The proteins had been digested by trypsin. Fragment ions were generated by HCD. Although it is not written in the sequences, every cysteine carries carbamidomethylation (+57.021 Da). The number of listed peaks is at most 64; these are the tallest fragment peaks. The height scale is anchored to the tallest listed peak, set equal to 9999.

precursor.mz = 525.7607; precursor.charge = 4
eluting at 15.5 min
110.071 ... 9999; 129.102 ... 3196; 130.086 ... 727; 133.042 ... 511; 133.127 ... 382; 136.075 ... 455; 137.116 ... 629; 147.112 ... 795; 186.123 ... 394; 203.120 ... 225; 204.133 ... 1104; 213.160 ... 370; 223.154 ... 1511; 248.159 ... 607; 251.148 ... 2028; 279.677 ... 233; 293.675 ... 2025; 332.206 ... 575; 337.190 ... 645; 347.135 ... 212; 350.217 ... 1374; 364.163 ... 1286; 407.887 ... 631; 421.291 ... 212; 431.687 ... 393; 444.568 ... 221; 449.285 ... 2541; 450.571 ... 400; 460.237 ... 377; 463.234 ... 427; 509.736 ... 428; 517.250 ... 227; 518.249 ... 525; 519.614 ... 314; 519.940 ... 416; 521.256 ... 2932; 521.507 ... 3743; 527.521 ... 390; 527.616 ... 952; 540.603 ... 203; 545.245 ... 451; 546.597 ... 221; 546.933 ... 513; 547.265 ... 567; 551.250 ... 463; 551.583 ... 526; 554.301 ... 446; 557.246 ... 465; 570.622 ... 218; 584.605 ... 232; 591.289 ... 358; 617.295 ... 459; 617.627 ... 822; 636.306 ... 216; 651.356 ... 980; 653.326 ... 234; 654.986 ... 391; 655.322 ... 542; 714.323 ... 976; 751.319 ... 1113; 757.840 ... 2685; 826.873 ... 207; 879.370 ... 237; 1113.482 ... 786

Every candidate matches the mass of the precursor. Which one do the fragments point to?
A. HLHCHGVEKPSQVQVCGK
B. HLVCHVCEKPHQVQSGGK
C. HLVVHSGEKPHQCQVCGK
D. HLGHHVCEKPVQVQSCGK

C: HLVVHSGEKPHQCQVCGK. Totals of matched b and y ions: 9 for A, 6 for B, 22 for C and 6 for D.

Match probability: 99%
Peaks accounted for:
| m/z | ion |
|---|---|
| 147.112 | y1 |
| 204.133 | y2 |
| 364.163 | y3 |
| 463.234 | y4 |
| 591.289 | y5 |
| 751.319 | y6 |
| 879.370 | y7 |
| 1113.482 | y9 |
| 557.246 | y9 2+ |
| 714.323 | y12 2+ |
| 757.840 | y13 2+ |
| 551.250 | y14 3+ |
| 617.295 | y16 3+ |
| 654.986 | y17 3+ |
| 251.148 | b2 |
| 350.217 | b3 |
| 449.285 | b4 |
| 293.675 | b5 2+ |
| 337.190 | b6 2+ |
| 407.887 | b11 3+ |
| 450.571 | b12 3+ |
| 546.597 | b14 3+ |
| 129.102 | y1-H2O |
| 130.086 | y1-NH3 |
| 186.123 | y2-H2O |
| 347.135 | y3-NH3 |
| 332.206 | b3-H2O |
| 223.154 | a2 |
| 421.291 | a4 |
| 521.256 | precursor-H2O 4+ |
| 521.507 | precursor-NH3 4+ |
| 213.160 | int LV |
| 110.071 | imm(H) |
| 133.042 | imm(C(cam)) |
| 551.583 | y14 3+ isotope |
| 617.627 | y16 3+ isotope |
| 655.322 | y17 3+ isotope |